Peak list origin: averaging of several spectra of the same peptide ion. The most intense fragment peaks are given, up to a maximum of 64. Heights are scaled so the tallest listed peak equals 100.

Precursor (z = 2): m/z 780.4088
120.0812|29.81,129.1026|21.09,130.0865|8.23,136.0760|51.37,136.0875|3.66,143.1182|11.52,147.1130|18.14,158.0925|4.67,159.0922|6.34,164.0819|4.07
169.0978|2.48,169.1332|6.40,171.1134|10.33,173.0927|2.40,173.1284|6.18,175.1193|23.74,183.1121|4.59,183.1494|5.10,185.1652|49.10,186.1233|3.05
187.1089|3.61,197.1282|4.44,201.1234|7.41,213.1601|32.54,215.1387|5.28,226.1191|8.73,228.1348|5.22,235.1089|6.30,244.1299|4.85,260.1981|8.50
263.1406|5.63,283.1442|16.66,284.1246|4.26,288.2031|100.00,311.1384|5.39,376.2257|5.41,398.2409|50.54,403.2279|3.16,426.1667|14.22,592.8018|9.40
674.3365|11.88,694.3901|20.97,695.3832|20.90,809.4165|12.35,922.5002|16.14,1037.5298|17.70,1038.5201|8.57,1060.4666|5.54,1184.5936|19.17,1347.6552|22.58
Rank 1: IVYFDLDKYDIR
Confidence in the match: 99%
Modified residues: none; Molecular formula: C74H110N16O21; Monoisotopic mass: 1558.8031 Da; Share of listed intensity explained: 67%; Protein's organism: Escherichia coli; Residues whose order the peaks leave open: I1-V2, K8-Y9
Identified fragments:
120.0812,imm. F
136.0760,imm. Y
158.0925,y1-NH3
175.1193,y1
185.1652,a2
213.1601,b2
244.1299,internal DK
263.1406,internal VY
283.1442,internal YF-CO
288.2031,y2
311.1384,internal YF
376.2257,b3
403.2279,y3
426.1667,internal YFD
592.8018,y9++
674.3365,y10++
694.3901,y5
809.4165,y6
922.5002,y7
1037.5298,y8
1038.5201,y8 M+1
1184.5936,y9
1347.6552,y10

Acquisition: Species: Escherichia coli. Fragmentation used: HCD.